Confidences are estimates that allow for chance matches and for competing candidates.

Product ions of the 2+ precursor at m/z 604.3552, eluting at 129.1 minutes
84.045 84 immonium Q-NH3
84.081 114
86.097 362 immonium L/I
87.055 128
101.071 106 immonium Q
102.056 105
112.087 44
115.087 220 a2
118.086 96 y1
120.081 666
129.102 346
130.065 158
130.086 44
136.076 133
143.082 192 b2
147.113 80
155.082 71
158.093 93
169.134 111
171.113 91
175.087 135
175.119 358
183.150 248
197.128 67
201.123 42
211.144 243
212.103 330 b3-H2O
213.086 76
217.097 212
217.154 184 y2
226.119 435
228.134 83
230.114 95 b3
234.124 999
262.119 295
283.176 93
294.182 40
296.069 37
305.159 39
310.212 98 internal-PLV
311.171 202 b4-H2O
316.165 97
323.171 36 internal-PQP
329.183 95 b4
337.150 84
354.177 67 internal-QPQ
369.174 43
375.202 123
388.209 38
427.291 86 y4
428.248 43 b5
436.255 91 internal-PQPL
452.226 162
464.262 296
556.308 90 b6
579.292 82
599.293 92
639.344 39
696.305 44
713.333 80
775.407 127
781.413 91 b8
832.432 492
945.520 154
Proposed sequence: AASVVQPQPLVV (almost certain)
Modified residues: none
Molecular formula: C55H94N14O16
Calculated monoisotopic mass: 1206.6972 Da
Precursor mass error: -1.1 ppm
Matched intensity: 25%
Bond coverage: 8 of 11
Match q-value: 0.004
Measured neutral mass: 1206.696 Da
Peptide ends: one end was not made by the enzyme

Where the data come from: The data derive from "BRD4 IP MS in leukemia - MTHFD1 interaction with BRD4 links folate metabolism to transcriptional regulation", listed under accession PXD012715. Organism(s): Homo sapiens. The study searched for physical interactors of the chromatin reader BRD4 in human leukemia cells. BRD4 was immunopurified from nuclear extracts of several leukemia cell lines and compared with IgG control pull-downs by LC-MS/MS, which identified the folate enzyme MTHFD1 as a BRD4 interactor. Recorded for this sample: strain: MV4-11; material: nuclear extract of leukemia cells; treatment: anti-BRD4 pull-down; extract: BRD4 immunopurification, on-bead digest. Digestion of the proteins employed trypsin. The instrument in this experiment was Q Exactive; ions were fragmented by HCD.